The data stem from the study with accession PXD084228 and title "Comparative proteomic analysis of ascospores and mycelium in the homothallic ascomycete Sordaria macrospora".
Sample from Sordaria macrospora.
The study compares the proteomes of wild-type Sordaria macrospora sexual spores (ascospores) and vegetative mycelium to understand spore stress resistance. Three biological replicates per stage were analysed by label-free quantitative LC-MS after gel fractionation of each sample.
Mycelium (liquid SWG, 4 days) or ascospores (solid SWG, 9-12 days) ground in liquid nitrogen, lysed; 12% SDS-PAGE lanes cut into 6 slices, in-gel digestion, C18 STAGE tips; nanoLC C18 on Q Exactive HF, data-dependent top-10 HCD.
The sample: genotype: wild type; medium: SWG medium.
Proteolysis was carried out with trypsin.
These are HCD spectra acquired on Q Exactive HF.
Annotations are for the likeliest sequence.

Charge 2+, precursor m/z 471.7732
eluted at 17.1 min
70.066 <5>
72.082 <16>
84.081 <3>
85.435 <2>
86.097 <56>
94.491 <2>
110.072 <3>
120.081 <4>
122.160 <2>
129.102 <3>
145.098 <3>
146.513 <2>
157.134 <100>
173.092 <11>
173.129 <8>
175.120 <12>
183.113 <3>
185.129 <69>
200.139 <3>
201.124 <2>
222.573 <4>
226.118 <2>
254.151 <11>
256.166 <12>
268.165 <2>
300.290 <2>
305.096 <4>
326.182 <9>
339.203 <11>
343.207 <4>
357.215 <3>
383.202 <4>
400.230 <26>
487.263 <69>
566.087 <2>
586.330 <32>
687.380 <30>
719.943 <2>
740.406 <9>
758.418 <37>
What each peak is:
175.120: y1
343.207: y3
400.230: y4
487.263: y5
586.330: y6
687.380: y7
758.418: y8
185.129: b2
256.166: b3
357.215: b4
326.182: y3-NH3
383.202: y4-NH3
740.406: y8-H2O
339.203: b4-H2O
157.134: a2
145.098: int(AT-CO)
173.092: int(AT)
173.129: int(TV-CO)
183.113: int(TV-H2O)
201.124: int(TV)
226.118: int(GPA)
70.066: P immonium
72.082: V immonium
86.097: L/I immonium
Best match: ALATVSGPAR 0.99
Elemental formula: C40H71N13O13; Precursor mass error: +2.6 ppm; Share of listed intensity explained: 91%; Cleavages seen: 7 of 9; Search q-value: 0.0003